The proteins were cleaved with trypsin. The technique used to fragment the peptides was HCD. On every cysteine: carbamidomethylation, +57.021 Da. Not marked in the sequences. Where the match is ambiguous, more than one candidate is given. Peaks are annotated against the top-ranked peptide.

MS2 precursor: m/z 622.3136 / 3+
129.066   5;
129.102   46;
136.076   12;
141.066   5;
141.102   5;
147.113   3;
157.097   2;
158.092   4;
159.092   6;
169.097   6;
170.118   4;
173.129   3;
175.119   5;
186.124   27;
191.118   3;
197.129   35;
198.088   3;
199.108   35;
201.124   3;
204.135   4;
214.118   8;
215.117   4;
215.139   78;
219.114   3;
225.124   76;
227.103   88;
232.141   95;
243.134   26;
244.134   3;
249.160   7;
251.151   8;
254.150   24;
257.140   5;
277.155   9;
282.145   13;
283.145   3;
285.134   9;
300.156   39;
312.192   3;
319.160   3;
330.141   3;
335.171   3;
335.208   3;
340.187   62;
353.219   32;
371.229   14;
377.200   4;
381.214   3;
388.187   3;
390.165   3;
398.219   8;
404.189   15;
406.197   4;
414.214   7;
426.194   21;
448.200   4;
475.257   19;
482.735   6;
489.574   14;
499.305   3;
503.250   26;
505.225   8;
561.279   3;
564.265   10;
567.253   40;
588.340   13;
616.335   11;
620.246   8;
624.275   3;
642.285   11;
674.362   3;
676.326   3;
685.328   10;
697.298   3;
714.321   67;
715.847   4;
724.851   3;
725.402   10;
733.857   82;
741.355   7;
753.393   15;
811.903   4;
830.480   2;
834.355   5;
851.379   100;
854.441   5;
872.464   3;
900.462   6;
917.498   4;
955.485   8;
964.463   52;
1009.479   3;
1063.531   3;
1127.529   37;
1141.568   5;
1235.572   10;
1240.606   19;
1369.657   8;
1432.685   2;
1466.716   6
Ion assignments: 851.379 y7 | 232.141 y2 | 227.103 internal PE | 733.857 y12^2 | 215.139 a2 | 225.124 b2-18 | 714.321 y6 | 340.187 internal PEL | 964.463 y8 | 129.102 internal GV-28 | 567.253 y5 | 300.156 b3 | 1127.529 y9 | 199.108 internal PE-28 | 197.129 internal VP | 243.134 b2 | 503.250 internal PELY | 254.150 internal GVP | 426.194 y7^2 | 1240.606 y10 | 404.189 y4 | 753.393 internal PELYLH | 282.145 b3-18 | 136.076 Y immonium | 616.335 internal PELYL | 564.265 y9^2 | 685.328 y11^2 | 285.134 internal HF | 277.155 internal LY | 251.151 internal LH | 1369.657 y11 | 398.219 internal LHF | 414.214 internal YLH | 249.160 internal LY-28 | 482.735 y8^2 | 1466.716 y12 | 257.140 internal HF-28 | 175.119 y1 | 834.355 y7-17 | 158.092 y1-17 | 215.117 y2-17 | 406.197 internal ELY | 811.903 y14^2 | 448.200 internal HFY | 561.279 internal YLHF | 724.851 y12-18^2 | 676.326 y11-18^2 | 381.214 b4-18 | 244.134 b2 iso1 | 330.141 y3-17 | 697.298 y6-17 | 388.187 internal ELY-18 | 157.097 internal GV
Candidates:
1. ELGVPELYLHFYGDGR: 99%
Calculated monoisotopic mass: 1863.9155 Da; Precursor error: +1.8 ppm; Share of listed intensity explained: 80%; Bond coverage: 13 of 15; Observed mass: 1863.919 Da